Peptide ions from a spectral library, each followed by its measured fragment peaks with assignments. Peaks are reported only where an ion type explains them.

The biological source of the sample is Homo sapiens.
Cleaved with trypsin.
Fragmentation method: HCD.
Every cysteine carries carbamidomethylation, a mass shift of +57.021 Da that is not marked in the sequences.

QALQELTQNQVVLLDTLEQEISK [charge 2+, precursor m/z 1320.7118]
```text
200.103|18% <b2>
234.145|22% <y2>
242.150|20% <internal LQ>
258.109|33% <internal QE>
296.161|16% <b3-17>
313.188|40% <b3>
347.230|19% <y3>
371.193|35% <internal LQE>
424.219|31% <b4-17>
441.247|20% <b4>
476.272|24% <y4>
552.279|18% <b5-18>
553.263|67% <b5-17>
570.289|30% <b5>
604.331|31% <y5>
666.348|21% <b6-17>
683.375|22% <b6>
733.373|34% <y6>
766.411|18% <b7-18>
767.397|21% <b7-17>
784.425|14% <b7>
846.459|21% <y7>
912.482|14% <b8>
947.507|48% <y8>
1062.534|81% <y9>
1137.556|22% <b10-17>
1175.618|65% <y10>
1236.629|21% <b11-17>
1253.652|17% <b11>
1288.703|100% <y11>
1311.708|21% <precursor-18^2+>
1387.772|81% <y12>
1486.840|38% <y13>
1614.901|18% <y14>
1728.943|35% <y15>
1857.003|15% <y16>
1958.052|29% <y17>
```
Reliability: near certain, 99%

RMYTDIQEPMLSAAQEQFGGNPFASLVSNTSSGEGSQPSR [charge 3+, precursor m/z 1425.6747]
```text
175.120|17% <y1>
359.206|84% <y3>
487.268|14% <y4>
631.319|34% <y6>
667.289|27% <b5>
780.382|17% <b6>
817.383|22% <y8>
904.412|24% <y9>
908.437|32% <b7>
954.463|27% <y19^2+>
991.451|33% <y10>
1037.479|100% <b8>
1040.010|32% <y21^2+>
1092.484|20% <y11>
1206.551|32% <y12>
1293.576|100% <y13>
1378.666|33% <b11>
1392.649|39% <y14>
1419.669|14% <precursor-18^3+>
1465.686|16% <b12>
1505.715|20% <y15>
1536.728|14% <b13>
1592.765|32% <y16>
1607.782|14% <b14>
1663.805|14% <y17>
1907.911|21% <y19>
```
Reliability: near certain, 99%

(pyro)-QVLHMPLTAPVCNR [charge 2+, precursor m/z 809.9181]
```text
101.072|3% <imm Q>
110.072|23% <imm H>
169.097|1% <internal AP>
175.119|6% <y1>
269.108|5% <internal HM>
433.256|17% <a4>
461.251|72% <b4>
564.297|13% <a5>
592.293|40% <b5>
628.289|2% <y5-17>
645.315|15% <y5>
716.352|6% <y6>
817.397|8% <y7>
930.482|3% <y8>
1027.537|100% <y9>
1158.578|20% <y10>
```
Reliability: near certain, 99%